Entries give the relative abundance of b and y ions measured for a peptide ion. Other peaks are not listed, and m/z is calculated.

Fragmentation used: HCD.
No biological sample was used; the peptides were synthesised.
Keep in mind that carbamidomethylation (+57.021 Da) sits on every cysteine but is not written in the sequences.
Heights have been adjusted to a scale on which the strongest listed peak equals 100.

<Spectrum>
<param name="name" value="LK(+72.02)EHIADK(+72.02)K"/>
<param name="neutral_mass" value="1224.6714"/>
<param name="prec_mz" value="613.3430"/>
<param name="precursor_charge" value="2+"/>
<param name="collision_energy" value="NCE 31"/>
<Mz>147.113 314.207 347.229 392.222 440.232 443.250 456.743 462.256 533.293 540.290 556.801 580.309 646.377 693.393 764.430 783.436 879.457 912.479 1079.573 1112.595</Mz>
<int>13 20 100 4 9 22 2 6 30 5 26 17 13 18 6 16 44 24 26 2</int>
<assignment>"y(1)" "b(2)" "y(2)" "y(6)²⁺" "b(7)²⁺" "b(3)" "y(7)²⁺" "y(3)" "y(4)" "b(8)²⁺" "y(8)²⁺" "b(4)" "y(5)" "b(5)" "b(6)" "y(6)" "b(7)" "y(7)" "b(8)" "y(8)"</assignment>
</Spectrum>

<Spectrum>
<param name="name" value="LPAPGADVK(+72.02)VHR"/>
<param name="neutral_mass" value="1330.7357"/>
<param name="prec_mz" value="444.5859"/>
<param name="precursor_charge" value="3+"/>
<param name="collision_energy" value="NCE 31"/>
<Mz>156.593 175.119 206.127 211.144 282.181 306.185 312.178 355.719 411.246 448.751 461.256 477.262 507.293 525.788 561.307 609.833 611.362 622.320 710.431 721.388 825.458 896.495 921.504 953.516 1020.572 1050.569</Mz>
<int>1 26 2 15 7 2 14 5 23 6 1 11 1 100 16 6 15 5 10 2 7 3 1 9 1 3</int>
<assignment>"y(2)²⁺" "y(1)" "y(3)²⁺" "b(2)" "b(3)" "y(4)²⁺" "y(2)" "y(5)²⁺" "y(3)" "y(7)²⁺" "b(9)²⁺" "y(8)²⁺" "b(6)" "y(9)²⁺" "y(10)²⁺" "y(11)²⁺" "y(4)" "b(7)" "y(5)" "b(8)" "y(6)" "y(7)" "b(9)" "y(8)" "b(10)" "y(9)"</assignment>
</Spectrum>

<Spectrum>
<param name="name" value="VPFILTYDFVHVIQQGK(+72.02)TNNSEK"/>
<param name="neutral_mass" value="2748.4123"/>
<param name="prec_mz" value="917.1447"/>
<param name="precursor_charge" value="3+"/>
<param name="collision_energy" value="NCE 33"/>
<Mz>147.113 197.128 276.155 344.197 363.187 457.281 477.230 570.365 591.273 666.853 692.321 777.897 892.437 900.966 949.458 958.479 1077.517 1090.535 1096.571 1147.077 1195.640 1203.619 1205.576 1277.153 1318.660 1332.699 1417.728 1554.787 1653.855</Mz>
<int>26 95 15 95 29 31 26 12 32 24 55 32 14 11 75 9 37 39 11 39 16 28 53 12 100 8 43 56 10</int>
<assignment>"y(1)" "b(2)" "y(2)" "b(3)" "y(3)" "b(4)" "y(4)" "b(5)" "y(5)" "b(11)²⁺" "y(6)" "y(13)²⁺" "y(7)" "y(15)²⁺" "y(8)" "y(16)²⁺" "y(9)" "y(18)²⁺" "b(9)" "y(19)²⁺" "b(10)" "y(20)²⁺" "y(10)" "y(21)²⁺" "y(11)" "b(11)" "y(12)" "y(13)" "y(14)"</assignment>
</Spectrum>

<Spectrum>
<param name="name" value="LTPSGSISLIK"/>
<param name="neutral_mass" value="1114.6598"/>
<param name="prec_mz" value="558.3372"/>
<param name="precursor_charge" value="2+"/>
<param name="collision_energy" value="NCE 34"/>
<Mz>147.113 215.139 260.197 373.281 451.271 460.313 501.795 573.397 660.429 717.451 804.483 856.477 901.535</Mz>
<int>28 26 14 3 100 13 4 4 4 38 94 3 63</int>
<assignment>"y(1)" "b(2)" "y(2)" "y(3)" "y(9)²⁺" "y(4)" "y(10)²⁺" "y(5)" "y(6)" "y(7)" "y(8)" "b(9)" "y(9)"</assignment>
</Spectrum>

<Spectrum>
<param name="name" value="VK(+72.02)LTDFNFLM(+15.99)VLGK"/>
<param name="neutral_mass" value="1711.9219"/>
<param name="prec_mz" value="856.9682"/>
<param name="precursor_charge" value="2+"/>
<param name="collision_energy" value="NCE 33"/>
<Mz>147.113 204.134 300.192 317.218 413.276 416.287 563.322 629.350 676.406 823.475 937.518 1037.530 1084.586 1199.613 1300.661 1413.745</Mz>
<int>22 21 100 21 20 19 12 3 10 7 8 6 10 11 22 28</int>
<assignment>"y(1)" "y(2)" "b(2)" "y(3)" "b(3)" "y(4)" "y(5)" "b(5)" "y(6)" "y(7)" "y(8)" "b(8)" "y(9)" "y(10)" "y(11)" "y(12)"</assignment>
</Spectrum>

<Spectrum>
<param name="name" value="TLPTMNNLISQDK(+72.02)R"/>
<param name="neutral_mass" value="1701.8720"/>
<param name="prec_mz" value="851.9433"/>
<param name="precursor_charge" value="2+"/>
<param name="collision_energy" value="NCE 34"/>
<Mz>175.119 215.139 375.235 490.262 618.321 705.353 744.877 818.437 931.521 1045.564 1159.607 1290.647 1391.695 1488.748</Mz>
<int>46 17 69 15 13 100 30 75 30 30 61 39 22 48</int>
<assignment>"y(1)" "b(2)" "y(2)" "y(3)" "y(4)" "y(5)" "y(12)²⁺" "y(6)" "y(7)" "y(8)" "y(9)" "y(10)" "y(11)" "y(12)"</assignment>
</Spectrum>